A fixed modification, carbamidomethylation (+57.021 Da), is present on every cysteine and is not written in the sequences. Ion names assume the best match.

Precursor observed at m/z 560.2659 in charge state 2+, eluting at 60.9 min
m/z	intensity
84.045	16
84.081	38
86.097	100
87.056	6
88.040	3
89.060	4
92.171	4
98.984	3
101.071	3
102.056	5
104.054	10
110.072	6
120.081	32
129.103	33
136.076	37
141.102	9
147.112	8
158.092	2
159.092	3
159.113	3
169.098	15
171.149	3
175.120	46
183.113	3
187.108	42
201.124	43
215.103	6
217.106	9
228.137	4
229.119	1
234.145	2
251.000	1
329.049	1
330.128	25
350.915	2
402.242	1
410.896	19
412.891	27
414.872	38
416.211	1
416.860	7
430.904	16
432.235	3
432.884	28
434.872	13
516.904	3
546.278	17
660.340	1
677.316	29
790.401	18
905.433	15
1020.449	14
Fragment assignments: 175.120 [y1], 432.235 [y3], 546.278 [y4], 677.316 [y5], 790.401 [y6], 905.433 [y7], 1020.449 [y8], 215.103 [b2], 330.128 [b3], 158.092 [y1-NH3], 187.108 [a2], 201.124 [int DL-CO], 229.119 [int DL], 86.097 [immonium L/I], 87.056 [immonium N], 88.040 [immonium D], 104.054 [immonium M], 159.092 [immonium W]
Peptide candidates:
1) VDDLMNWAR (0.99)
Modified residues: none; Chemical formula: C48H74N14O15S; Theoretical neutral mass: 1118.5179 Da; Explained intensity: 49%; Bonds covered: 7 of 8; Organism: Arabidopsis thaliana

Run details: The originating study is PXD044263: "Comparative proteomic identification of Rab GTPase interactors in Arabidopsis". The sample under study is from Arabidopsis thaliana. The digestion used trypsin. The mass spectrometer was Q Exactive.